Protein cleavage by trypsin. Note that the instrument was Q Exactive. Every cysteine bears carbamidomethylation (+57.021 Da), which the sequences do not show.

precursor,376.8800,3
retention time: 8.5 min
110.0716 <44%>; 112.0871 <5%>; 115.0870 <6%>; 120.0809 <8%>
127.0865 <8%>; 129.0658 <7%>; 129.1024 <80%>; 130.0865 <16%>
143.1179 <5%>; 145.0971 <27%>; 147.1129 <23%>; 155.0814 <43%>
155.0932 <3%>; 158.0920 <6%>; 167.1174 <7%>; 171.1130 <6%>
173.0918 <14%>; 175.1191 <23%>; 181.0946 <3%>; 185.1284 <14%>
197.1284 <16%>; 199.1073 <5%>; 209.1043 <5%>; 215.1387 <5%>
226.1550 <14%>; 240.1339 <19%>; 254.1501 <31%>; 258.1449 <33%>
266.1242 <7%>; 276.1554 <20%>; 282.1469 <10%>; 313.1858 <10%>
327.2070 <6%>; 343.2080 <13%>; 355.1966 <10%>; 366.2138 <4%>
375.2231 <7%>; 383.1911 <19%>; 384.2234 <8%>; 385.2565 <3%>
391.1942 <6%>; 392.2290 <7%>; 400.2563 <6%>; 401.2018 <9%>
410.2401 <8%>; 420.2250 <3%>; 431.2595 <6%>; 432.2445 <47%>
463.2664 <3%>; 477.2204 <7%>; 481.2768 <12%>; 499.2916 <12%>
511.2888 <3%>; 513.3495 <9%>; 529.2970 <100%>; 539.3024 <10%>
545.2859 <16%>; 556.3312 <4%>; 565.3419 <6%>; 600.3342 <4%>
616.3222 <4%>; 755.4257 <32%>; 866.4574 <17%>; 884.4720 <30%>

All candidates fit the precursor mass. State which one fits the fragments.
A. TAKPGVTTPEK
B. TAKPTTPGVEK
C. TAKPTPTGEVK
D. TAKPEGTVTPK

B
For the b and y ions, the match counts are 3 for A, 8 for B, 5 for C and 2 for D.

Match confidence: secure
Assignments: y5 529.2970 | y1-H2O 129.1024 | y4 432.2445 | b2-H2O 155.0814 | y2-H2O 258.1449 | PGV internal 254.1501 | a2 145.0971 | y1 147.1129 | y2 276.1554 | PGVE internal 383.1911 | y1-NH3 130.0865 | b2 173.0918 | b5-H2O 481.2768 | b5 499.2916 | TPGV internal 355.1966 | y3 375.2231 | b6 600.3342 | y5-H2O 511.2888